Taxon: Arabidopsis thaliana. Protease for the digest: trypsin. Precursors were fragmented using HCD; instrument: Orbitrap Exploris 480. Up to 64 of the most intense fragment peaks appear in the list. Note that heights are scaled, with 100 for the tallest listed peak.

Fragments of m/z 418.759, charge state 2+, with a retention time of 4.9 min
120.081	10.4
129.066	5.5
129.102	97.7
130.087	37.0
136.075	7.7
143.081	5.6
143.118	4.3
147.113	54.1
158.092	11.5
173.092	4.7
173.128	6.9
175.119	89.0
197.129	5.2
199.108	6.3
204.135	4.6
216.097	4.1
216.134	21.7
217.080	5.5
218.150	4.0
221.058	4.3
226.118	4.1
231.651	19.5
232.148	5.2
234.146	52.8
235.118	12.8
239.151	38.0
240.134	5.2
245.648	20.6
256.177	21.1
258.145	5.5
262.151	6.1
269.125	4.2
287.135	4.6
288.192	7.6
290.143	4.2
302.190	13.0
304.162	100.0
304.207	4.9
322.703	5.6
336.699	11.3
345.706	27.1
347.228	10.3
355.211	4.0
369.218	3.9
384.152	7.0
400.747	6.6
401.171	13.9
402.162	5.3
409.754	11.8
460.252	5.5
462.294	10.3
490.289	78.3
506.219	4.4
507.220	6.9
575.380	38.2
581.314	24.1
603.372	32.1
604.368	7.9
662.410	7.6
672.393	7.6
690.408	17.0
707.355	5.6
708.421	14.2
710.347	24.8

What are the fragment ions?
147.113 = y1, 234.146 = y2, 347.228 = y3, 256.177 = b2, 490.289 = b4, 245.648 = b4^2, 603.372 = b5, 302.190 = b5^2, 690.408 = b6, 345.706 = b6^2, 129.102 = y1-18, 130.087 = y1-17, 216.134 = y2-18, 239.151 = b2-17, 672.393 = b6-18, 336.699 = b6-18^2, 462.294 = a4, 575.380 = a5, 662.410 = a6, 409.754 = parent-18^2, 235.118 = int(PH)

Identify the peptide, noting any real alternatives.
VRPHLSK (secure, 98%)

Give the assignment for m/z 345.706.
m/z 345.706, ion b6^2, the first 6 residues (VRPHLS), charge 2+.